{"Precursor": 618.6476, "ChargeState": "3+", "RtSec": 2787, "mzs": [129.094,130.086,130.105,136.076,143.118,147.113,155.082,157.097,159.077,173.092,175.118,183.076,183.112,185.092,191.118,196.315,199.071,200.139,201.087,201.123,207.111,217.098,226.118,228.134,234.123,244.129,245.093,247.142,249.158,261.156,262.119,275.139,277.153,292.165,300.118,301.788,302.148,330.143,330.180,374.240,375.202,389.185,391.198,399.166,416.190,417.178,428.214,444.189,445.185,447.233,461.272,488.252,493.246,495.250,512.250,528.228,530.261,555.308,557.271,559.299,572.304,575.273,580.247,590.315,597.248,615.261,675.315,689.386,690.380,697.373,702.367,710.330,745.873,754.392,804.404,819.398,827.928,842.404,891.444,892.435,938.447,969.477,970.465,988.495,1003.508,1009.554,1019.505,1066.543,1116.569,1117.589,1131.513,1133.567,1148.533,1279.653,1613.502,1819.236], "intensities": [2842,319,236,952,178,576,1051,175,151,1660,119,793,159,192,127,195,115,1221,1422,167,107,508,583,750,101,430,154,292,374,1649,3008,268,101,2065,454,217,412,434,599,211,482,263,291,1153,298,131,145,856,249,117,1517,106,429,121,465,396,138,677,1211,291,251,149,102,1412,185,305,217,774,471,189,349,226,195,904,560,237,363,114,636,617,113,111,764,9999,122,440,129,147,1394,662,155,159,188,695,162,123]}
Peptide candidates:
* EAFNIYKPSDVESINK, confident
Modifications: none
Chemical formula: C83H128N20O28
Mass error: +0.1 ppm
Explained intensity: 63%
Species: Sordaria macrospora
Measured neutral mass: 1852.921 Da
Ion assignments: y1 (147.113); y2 (261.156); y3 (374.240); y4 (461.272); y5 (590.315); y6 (689.386); y7 (804.404); y8 (891.444); y9 (988.495); y11 (1279.653); b2 (201.087); y1-NH3 (130.086); y2-NH3 (244.129); y5-H2O (572.304); b2-H2O (183.076); b3-H2O (330.143); b4-H2O (444.189); b5-H2O (557.271); b10-NH3 (1148.533); a2 (173.092); internal PS-CO (157.097); internal SI-H2O (183.112); internal PS (185.092); internal NI-CO (200.139); internal SI (201.123); internal NI (228.134); internal FN-CO (234.123); internal IY-CO (249.158); internal FN (262.119); internal IY (277.153); internal YK (292.165); internal PSD (300.118); internal FNI (375.202); internal NIY (391.198); internal KPSD (428.214); internal PSDVE (528.228); internal PSDVES (615.261); imm. Y (136.076)

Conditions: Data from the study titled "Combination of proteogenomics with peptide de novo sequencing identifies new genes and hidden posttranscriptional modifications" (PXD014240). Sample origin: Sordaria macrospora. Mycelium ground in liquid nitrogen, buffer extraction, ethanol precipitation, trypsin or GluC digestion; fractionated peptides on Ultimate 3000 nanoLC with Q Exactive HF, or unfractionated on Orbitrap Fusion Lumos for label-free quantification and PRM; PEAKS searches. The sample: strain: R19027 (wild type); genotype: wild type; genome: PRJNA391581; material: mycelium; time: 7 days; medium: BMM liquid medium; method: trypsin digestion, pH 8. Digestion of the proteins employed trypsin.